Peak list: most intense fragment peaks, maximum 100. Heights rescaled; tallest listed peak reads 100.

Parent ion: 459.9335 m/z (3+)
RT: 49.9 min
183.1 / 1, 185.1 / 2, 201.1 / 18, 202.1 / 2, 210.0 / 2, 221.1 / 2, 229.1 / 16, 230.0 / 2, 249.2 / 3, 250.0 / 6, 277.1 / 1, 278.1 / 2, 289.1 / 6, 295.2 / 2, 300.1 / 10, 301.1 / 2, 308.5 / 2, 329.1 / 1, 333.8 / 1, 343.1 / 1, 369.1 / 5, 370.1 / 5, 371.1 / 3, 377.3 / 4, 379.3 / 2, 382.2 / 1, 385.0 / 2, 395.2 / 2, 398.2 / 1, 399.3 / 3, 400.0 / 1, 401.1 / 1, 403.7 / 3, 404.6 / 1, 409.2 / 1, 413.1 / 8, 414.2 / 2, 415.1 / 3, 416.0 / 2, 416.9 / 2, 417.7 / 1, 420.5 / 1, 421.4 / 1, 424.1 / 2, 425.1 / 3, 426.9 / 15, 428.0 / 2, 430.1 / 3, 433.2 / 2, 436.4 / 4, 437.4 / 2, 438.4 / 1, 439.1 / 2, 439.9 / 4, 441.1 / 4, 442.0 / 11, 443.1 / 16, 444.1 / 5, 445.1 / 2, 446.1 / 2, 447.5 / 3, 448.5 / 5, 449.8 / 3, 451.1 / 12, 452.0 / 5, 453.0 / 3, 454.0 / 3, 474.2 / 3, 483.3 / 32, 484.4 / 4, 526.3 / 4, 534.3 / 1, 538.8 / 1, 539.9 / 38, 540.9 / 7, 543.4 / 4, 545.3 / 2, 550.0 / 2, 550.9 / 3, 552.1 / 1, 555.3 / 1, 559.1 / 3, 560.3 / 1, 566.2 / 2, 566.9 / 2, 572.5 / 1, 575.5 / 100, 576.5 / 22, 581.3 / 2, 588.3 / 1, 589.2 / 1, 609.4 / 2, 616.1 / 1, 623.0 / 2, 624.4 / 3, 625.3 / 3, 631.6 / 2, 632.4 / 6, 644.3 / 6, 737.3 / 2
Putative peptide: DLAILVHGPSVTR - near certain
Mods: none
Elemental formula: C61H104N18O18
Theoretical neutral mass: 1376.7776 Da
Error: +0.8 ppm
Backbone bonds with an ion: 4 of 12
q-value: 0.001
Measured neutral mass: 1376.779 Da
Fragment matches: 201.1 (a2); 229.1 (b2); 300.1 (b3); 413.1 (b4); 414.2 (b4+i); 426.9 (y8²⁺); 483.3 (y9²⁺); 526.3 (b5); 539.9 (y10²⁺); 575.5 (y11²⁺)

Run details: The protease used was trypsin. Fragmented using CID. Expect fragment mass errors of up to 0.5 m/z.